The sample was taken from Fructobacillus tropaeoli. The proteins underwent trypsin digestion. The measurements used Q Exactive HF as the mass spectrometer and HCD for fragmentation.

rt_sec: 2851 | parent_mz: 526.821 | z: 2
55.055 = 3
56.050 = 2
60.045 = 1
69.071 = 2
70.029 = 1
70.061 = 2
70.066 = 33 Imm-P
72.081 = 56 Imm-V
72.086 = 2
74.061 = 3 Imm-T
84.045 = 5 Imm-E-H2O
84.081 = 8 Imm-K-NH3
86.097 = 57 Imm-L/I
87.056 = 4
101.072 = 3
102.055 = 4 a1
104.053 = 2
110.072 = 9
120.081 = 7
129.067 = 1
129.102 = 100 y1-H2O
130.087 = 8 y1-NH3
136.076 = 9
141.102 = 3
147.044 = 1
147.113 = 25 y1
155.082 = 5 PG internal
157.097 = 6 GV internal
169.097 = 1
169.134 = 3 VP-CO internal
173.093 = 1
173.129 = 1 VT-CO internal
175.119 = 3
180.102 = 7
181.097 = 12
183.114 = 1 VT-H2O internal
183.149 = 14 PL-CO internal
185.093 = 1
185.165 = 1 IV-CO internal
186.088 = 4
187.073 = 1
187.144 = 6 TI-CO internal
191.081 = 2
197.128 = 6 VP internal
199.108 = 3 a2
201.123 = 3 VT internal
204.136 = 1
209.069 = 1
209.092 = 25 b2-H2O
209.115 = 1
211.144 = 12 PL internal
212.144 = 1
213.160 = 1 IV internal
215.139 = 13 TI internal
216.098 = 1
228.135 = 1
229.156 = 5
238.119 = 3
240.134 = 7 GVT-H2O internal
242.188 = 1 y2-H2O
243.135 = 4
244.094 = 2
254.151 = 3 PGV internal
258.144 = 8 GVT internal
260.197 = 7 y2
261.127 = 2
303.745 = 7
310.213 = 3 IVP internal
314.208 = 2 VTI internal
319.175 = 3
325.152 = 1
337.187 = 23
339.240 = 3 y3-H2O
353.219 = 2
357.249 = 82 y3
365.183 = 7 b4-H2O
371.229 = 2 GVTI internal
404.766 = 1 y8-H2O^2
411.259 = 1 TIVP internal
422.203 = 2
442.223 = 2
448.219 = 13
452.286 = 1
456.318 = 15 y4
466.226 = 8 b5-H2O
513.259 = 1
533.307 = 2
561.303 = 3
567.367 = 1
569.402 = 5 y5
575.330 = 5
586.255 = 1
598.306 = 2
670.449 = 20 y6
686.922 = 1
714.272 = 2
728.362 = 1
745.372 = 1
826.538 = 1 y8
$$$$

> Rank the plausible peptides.
EPGVTIVPLK
Certainty: high